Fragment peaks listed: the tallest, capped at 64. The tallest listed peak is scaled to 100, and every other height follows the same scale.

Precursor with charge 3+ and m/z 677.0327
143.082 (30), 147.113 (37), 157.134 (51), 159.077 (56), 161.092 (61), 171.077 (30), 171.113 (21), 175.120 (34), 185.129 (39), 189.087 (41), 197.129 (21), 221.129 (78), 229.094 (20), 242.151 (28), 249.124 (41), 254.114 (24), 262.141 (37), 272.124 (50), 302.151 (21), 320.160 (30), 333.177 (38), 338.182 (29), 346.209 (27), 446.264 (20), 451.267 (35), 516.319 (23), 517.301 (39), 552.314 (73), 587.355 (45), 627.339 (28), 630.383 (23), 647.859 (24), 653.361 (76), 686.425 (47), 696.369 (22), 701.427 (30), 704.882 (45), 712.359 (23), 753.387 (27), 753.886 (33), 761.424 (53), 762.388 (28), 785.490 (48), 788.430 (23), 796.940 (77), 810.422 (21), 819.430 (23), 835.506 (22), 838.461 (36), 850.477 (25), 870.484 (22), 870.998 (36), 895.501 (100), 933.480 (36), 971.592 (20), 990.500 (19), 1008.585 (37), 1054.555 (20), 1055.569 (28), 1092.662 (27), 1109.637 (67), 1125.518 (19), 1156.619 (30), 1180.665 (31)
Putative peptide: TSTFALNNATIGHALALADK, 70% / TSTFALNNATLGHALALADK, 30%
Fragment assignments for the leading candidate:
| m/z | ion |
|---|---|
| 147.11 | y1 |
| 262.14 | y2 |
| 333.18 | y3 |
| 446.26 | y4 |
| 517.30 | y5 |
| 630.38 | y6 |
| 701.43 | y7 |
| 895.50 | y9 |
| 1008.59 | y10 |
| 1109.64 | y11 |
| 1180.67 | y12 |
| 647.86 | y13++ |
| 704.88 | y14++ |
| 761.42 | y15++ |
| 796.94 | y16++ |
| 870.48 | y17++ |
| 189.09 | b2 |
| 696.37 | y14-NH3++ |
| 788.43 | y16-NH3++ |
| 171.08 | b2-H2O |
| 272.12 | b3-H2O |
| 933.48 | b19-NH3++ |
| 161.09 | a2 |
| 157.13 | int AL-CO |
| 171.11 | int IG |
| 185.13 | int AL |
| 221.13 | int TF-CO |
| 229.09 | int NN |
| 249.12 | int TF |
| 302.15 | int TFA-H2O |
| 320.16 | int TFA |

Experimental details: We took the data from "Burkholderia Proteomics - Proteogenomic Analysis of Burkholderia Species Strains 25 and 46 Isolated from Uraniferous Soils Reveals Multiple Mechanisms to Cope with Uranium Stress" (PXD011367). Sample: Burkholderia sp. H5.7(2011). Sample details: strain: SRS-46; genome: SAMN08567954; material: cells; treatment: untreated (no uranium); dose: 0 µM uranium; time: 1 day; medium: 4 M medium with 0.04% yeast extract. Peptides were generated by digestion with trypsin. Acquisition instrument: Q Exactive.